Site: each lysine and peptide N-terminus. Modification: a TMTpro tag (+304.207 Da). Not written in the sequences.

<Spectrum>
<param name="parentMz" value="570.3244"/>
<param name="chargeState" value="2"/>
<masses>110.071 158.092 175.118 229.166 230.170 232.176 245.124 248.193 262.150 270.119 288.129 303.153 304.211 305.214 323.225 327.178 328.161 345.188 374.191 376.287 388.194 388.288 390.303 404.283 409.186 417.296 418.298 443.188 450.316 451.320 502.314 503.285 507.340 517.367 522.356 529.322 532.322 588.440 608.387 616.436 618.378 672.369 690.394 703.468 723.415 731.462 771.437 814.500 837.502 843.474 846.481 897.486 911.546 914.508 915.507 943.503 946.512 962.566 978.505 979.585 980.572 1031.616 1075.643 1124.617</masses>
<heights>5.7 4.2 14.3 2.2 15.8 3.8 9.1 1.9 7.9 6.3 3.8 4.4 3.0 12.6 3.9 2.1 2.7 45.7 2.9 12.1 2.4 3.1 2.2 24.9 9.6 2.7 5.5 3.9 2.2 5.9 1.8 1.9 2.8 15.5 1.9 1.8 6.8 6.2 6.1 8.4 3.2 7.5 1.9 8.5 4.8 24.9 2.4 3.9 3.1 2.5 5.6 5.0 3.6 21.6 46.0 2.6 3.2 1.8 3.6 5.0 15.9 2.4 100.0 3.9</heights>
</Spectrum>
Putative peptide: VLVDM[+15.9949]SR (99%)
Modifications: oxidation on M5
Calculated mass: 1138.6341 Da
Intensity explained: 38%
Source protein: T-complex protein 1 subunit beta (Cct2, P80314)
Position in protein: 83-89
Order taken from the database: none
Ion assignments: 158.092 y1-NH3, 175.118 y1, 245.124 y2-NH3, 262.150 y2, 305.214 whole tag, 345.188 y3-CH4SO, 376.287 a1, 404.283 b1, 409.186 y3, 517.367 b2, 588.440 a3, 616.436 b3, 672.369 y6-CH4SO, 703.468 a4, 731.462 b4, 814.500 b5-CH4SO

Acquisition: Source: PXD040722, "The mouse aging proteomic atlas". In terms of species, the sample is from Mus musculus. Sample details: strain: C57BL/6J; genotype: wild type; mixed in run: ages 6, 15, 24 and 30 months. Protease for the digest: trypsin. These spectra were measured on Orbitrap Fusion Lumos.